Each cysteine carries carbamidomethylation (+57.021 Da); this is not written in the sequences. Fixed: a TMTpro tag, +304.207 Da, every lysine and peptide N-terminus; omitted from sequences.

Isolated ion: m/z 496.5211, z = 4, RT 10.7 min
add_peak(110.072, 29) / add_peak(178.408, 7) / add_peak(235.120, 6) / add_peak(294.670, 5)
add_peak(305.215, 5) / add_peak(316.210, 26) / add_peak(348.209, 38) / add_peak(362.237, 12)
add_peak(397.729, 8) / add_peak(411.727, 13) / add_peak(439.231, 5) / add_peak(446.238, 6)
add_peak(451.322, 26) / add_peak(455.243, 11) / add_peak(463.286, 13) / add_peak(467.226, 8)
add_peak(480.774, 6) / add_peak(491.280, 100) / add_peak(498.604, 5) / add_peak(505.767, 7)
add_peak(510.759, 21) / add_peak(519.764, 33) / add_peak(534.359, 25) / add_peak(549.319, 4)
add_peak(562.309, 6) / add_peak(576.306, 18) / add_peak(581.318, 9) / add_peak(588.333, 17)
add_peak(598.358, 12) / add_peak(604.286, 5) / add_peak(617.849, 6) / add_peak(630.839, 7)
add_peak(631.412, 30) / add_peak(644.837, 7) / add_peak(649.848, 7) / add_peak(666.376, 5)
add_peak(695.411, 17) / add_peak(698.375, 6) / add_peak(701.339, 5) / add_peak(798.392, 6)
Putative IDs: {"GEPPHSELHPM[Oxidation]K": 0.99}
Modifications: oxidation on M11
Bonds covered: 11 of 11
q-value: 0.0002
Protein match: Serine/threonine-protein kinase 24 (STK24, Q9Y6E0)
Position in protein: 227-238
Taxon: Homo sapiens
Order taken from the database: none
Matched peaks: 491.280 is b2; 348.209 is y3 2+; 519.764 is b7 2+; 631.412 is y3-CH4SO; 110.072 is Imm-H; 316.210 is y3-CH4SO 2+; 451.322 is y1; 534.359 is y2-CH4SO; 510.759 is b7-H2O 2+; 576.306 is b8 2+; 588.333 is b3; 695.411 is y3; 411.727 is b5 2+; 463.286 is a2; 362.237 is b1; 598.358 is y2; 455.243 is b6 2+; 581.318 is y7 2+; 467.226 is int(HSEL); 649.848 is y8 2+; 644.837 is b9 2+; 446.238 is b6-H2O 2+; 698.375 is y9 2+; 617.849 is y8-CH4SO 2+; 235.120 is int(PH); 666.376 is y9-CH4SO 2+; 701.339 is int(PHSELH); 305.215 is whole tag; 549.319 is y7-CH4SO 2+

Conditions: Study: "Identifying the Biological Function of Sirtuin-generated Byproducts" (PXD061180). Sampled organism(s): Homo sapiens. Conditions of this sample: strain: HCT116; material: cell lysate; extract: soluble fraction after 48-58 °C heat gradient; multiplexed treatments: water control, O-acetyl-ADP-ribose, ADP-ribose, nicotinamide, NAD, AMP (1 mM each). Digestion enzyme: trypsin. Note that the data were acquired on Orbitrap Fusion Lumos with HCD fragmentation.